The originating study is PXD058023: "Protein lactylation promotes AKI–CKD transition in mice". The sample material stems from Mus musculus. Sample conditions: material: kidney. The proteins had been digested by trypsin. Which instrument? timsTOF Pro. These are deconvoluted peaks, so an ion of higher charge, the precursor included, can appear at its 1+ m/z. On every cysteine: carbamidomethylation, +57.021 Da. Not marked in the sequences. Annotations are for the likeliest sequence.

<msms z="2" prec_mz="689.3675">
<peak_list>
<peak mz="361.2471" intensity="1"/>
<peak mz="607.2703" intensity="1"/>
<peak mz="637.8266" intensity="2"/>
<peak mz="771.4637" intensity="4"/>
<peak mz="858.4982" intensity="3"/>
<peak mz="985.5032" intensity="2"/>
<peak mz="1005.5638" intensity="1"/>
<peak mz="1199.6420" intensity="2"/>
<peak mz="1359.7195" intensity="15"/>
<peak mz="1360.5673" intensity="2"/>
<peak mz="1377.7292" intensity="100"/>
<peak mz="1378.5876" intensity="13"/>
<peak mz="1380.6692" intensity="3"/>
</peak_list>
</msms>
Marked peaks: 361.2471 y2 | 771.4637 y6 | 858.4982 y7 | 1005.5638 y8 | 607.2703 b5 | 1377.7292 parent
Peptide call: EKDFSPEALK[hydroxyisobutyryl]K, probability 0.35